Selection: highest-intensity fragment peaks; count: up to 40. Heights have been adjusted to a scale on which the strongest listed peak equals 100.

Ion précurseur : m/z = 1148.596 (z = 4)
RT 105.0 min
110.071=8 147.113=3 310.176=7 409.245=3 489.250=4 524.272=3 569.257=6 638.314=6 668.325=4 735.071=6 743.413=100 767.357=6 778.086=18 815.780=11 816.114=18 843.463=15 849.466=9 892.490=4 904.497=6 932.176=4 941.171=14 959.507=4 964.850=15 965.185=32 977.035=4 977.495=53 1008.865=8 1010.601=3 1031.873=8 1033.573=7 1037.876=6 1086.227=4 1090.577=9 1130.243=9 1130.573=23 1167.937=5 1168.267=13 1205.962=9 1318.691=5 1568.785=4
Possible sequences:
1. ARSQLLILDRGFDPSSPVLHELTFQAMSYDLLPIENDVYK | 0.99
Modifications: none; Molecular formula: C208H324N52O63S; Calculated mass: 4590.3469 Da; Matched intensity: 86%; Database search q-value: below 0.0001; From protein: Syntaxin-binding protein 1 (Stxbp1, O08599); Organism: Mus musculus; Order not fixed by the main ion series: A1-D9, R10-D13, P14-V18, F24-Q25, S28-Y29, P33-I34
Peak assignments: imm. H (110.071), y1 (147.113), y2 (310.176), y3 (409.245), y8^2 (489.250), y4 (524.272), int. PIEND (569.257), y5 (638.314), int. PIENDV (668.325), b20^3 (735.071), b13^2 (743.413), y6 (767.357), b21^3 (778.086), b22^3 (815.780), b22^3 isotope (816.114), b23^3 (849.466), b25^3 (941.171), b26^3 (964.850), b26^3 isotope (965.185), b18^2 (977.035), y8 (977.495), b9 (1010.601), b19^2 (1033.573), y9 (1090.577), b30^3 (1130.243), y19^2 (1130.573), b31^3 (1167.937), b31^3 isotope (1168.267), y11 (1318.691), y13 (1568.785)

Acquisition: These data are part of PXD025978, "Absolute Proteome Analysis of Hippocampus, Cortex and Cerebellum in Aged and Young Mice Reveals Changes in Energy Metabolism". Taxon: Mus musculus. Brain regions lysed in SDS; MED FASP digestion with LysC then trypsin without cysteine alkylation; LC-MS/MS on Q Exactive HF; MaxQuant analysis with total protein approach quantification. Conditions of this sample: strain: C57BL/10J; extract: SDS lysate, MED FASP LysC and trypsin digest. Peptides were generated by digestion with trypsin. The peptide ions were fragmented by HCD; the mass spectrometer was Q Exactive HF.